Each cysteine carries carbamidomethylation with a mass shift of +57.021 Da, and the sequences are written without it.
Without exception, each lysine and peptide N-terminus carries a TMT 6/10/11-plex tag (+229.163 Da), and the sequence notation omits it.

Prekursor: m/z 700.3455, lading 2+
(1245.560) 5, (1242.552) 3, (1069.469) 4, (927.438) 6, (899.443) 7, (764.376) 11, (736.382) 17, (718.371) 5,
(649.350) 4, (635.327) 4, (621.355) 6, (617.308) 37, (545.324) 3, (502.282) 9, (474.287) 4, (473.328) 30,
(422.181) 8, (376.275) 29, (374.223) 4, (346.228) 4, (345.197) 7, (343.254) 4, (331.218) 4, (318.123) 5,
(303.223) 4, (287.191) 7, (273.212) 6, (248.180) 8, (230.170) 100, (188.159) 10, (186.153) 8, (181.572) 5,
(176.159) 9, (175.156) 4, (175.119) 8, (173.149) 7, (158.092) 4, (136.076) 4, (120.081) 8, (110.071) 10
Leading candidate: TNGFSLESCR
Confidence in the match: 99%
Modified residues: only the fixed ones
Calculated monoisotopic mass: 1398.6765 Da
Mass error: -0.0 ppm
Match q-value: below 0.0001
Protein match: Calpain-1 catalytic subunit (Capn1, O35350)
Organism: Mus musculus
Precursor neutral mass: 1398.676 Da
Order not shown by the fragments: N2-G3, L6-E7, S8-C9
Annotated peaks: y1 = 175.119 | y3 = 422.181 | y9 = 1069.469 | b1 = 331.218 | b3 = 502.282 | b4 = 649.350 | b5 = 736.382 | y1-NH3 = 158.092 | y2-NH3 = 318.123 | b5-H2O = 718.371 | a1 = 303.223 | a3 = 474.287 | a4 = 621.355 | imm F = 120.081 | intact tag = 230.170

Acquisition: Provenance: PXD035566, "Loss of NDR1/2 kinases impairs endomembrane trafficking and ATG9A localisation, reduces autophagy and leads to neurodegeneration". The analysed material came from Mus musculus. Experimental condition: strain: C57BL/6J background; material: hippocampus; time: postnatal day 20; extract: total proteome (phospho-enrichment flow-through), high-pH reversed-phase fraction; tmt mix: 5 control and 5 Ndr1/2 double knockout hippocampi; fraction: high-pH fraction 4. Protease for the digest: trypsin. Note that the data were acquired on Orbitrap Eclipse with HCD fragmentation.